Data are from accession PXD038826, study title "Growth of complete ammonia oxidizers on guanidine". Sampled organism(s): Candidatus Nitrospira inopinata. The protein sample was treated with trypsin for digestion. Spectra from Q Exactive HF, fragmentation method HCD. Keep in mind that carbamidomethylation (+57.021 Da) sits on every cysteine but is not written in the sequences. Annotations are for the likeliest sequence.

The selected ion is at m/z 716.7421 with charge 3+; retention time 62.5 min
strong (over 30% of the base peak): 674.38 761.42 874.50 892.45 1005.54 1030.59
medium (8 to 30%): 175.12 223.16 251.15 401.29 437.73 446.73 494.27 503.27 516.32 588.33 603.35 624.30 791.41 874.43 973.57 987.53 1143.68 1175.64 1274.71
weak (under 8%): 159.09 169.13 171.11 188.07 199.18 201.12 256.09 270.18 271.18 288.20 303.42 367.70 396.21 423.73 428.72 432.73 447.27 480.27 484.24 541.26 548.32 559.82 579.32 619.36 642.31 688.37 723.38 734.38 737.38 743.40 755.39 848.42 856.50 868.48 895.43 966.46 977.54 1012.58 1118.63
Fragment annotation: 175.12 -> y1 | 288.20 -> y2 | 401.29 -> y3 | 516.32 -> y4 | 603.35 -> y5 | 674.38 -> y6 | 761.42 -> y7 | 874.50 -> y8 | 973.57 -> y9 | 1030.59 -> y10 | 1143.68 -> y11 | 251.15 -> b2 | 447.27 -> b4 | 548.32 -> b5 | 619.36 -> b6 | 734.38 -> b7 | 367.70 -> b7++ | 791.41 -> b8 | 396.21 -> b8++ | 892.45 -> b9 | 446.73 -> b9++ | 1005.54 -> b10 | 503.27 -> b10++ | 1118.63 -> b11 | 559.82 -> b11++ | 1175.64 -> b12 | 588.33 -> b12++ | 1274.71 -> b13 | 271.18 -> y2-NH3 | 743.40 -> y7-H2O | 856.50 -> y8-H2O | 1012.58 -> y10-H2O | 437.73 -> b9-H2O++ | 987.53 -> b10-H2O | 494.27 -> b10-H2O++ | 579.32 -> b12-H2O++ | 223.16 -> a2 | 977.54 -> a10 | 171.11 -> internal IG | 201.12 -> internal VT | 270.18 -> internal IGV | 484.24 -> internal PVTAD | 541.26 -> internal PVTADG
Top candidate: HIPVTADGTIIGVLSASDLLR (near certain)
PTMs: none | Elemental formula: C95H162N26O30 | Error: +4.4 ppm | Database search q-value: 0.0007 | Source protein: CBS domain-containing protein (NITINOP_1780, A0A0S4KQN3) | Protein positions: 229-249 | Species: Candidatus Nitrospira | Residues whose order the peaks leave open: H1-I2, P3-V4